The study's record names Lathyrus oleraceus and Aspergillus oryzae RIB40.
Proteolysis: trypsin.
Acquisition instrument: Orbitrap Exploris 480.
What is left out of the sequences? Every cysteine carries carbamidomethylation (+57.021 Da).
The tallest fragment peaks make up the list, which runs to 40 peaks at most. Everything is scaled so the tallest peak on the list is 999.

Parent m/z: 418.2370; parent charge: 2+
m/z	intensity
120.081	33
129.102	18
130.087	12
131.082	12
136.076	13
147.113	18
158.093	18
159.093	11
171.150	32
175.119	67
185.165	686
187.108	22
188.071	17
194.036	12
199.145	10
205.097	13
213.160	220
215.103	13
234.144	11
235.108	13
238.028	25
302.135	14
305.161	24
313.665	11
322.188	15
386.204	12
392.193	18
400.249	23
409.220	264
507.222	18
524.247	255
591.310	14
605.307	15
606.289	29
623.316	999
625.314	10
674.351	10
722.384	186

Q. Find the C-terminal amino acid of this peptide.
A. Arginine [R].

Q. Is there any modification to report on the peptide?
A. No.

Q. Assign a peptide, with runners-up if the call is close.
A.
1. LVVDSFR: 99%

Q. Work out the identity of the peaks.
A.
mz,ion
120.081,imm. F
158.093,y1-NH3
171.150,int. VV-CO
175.119,y1
185.165,a2
187.108,int. VD-CO
199.145,int. VV
213.160,b2
215.103,int. VD
235.108,int. SF
302.135,int. VDS
305.161,y2-NH3
322.188,y2
392.193,y3-NH3
409.220,y3
507.222,y4-NH3
524.247,y4
605.307,y5-H2O
606.289,y5-NH3
623.316,y5
722.384,y6

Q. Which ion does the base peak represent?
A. At m/z 623.316: y5, corresponding to the last 5 residues (VDSFR), charge 1+.

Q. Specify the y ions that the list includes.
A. y1, y2, y3, y4, y5 and y6.